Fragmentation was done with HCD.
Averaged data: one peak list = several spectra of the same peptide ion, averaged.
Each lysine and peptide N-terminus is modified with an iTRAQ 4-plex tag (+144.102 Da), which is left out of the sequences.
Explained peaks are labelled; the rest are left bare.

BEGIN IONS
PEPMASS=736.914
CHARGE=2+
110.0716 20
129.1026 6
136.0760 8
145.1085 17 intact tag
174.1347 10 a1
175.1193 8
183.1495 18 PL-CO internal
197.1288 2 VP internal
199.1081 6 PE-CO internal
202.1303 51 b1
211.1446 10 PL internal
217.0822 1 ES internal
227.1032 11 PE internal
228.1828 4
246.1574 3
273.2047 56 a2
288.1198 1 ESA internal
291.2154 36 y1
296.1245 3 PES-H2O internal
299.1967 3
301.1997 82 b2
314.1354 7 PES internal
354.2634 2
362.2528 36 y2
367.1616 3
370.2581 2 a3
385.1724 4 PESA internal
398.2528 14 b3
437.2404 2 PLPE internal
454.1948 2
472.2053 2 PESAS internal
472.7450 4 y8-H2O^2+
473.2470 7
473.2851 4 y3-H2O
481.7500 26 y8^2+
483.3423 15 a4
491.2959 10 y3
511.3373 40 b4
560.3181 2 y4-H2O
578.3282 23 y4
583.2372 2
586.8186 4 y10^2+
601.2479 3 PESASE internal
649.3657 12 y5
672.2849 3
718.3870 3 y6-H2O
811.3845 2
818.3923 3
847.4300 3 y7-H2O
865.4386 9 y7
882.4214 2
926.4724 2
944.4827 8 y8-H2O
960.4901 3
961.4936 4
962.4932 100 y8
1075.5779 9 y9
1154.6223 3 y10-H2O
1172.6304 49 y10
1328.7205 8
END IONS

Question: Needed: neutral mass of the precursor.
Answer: The m/z less the proton mass (1.00728), all multiplied by 2, is 1471.813 Da.

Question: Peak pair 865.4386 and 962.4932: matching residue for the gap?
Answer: The interval measures 97.0546 and matches proline (P), residue mass 97.0528.

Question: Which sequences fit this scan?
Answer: GVPLPESASEAK - 99%

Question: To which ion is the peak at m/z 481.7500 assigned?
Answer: m/z 481.7500 is identified as y8^2+, representing the last 8 residues (PESASEAK), charge 2+.